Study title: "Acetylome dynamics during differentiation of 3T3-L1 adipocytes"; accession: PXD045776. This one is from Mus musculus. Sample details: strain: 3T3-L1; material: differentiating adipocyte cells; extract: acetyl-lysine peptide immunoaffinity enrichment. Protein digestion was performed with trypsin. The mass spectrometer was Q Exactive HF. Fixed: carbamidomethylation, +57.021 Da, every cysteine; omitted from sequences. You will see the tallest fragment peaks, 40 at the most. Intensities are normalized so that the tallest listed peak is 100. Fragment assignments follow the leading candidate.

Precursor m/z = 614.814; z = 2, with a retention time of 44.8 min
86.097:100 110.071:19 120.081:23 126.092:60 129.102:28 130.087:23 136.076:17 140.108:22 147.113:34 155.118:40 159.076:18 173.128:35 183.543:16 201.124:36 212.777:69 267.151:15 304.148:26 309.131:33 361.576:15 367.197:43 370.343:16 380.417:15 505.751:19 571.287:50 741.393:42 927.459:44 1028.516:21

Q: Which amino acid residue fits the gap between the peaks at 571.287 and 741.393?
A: Measured gap 170.106 versus residue mass 170.106: a match to lysine (K) with acetylation.

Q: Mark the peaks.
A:
y(1) +K 147.113
y(3) +GY 367.197
y(5) +GF 571.287
y(6) +K[Acetyl] 741.393
y(8) +GE 927.459
y(9) +T 1028.516
b(2) +LS 201.124
y(1)-H2O 129.102
y(1)-NH3 130.087
y(9)-H2O++ 505.751
a(2) 173.128
internal TG 159.076
Imm-L/I 86.097
Imm-F 120.081
Imm-K(ac)-NH3 126.092
Imm-Y 136.076

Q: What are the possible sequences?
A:
* LSTGEK[Acetyl]GFGYK - 99%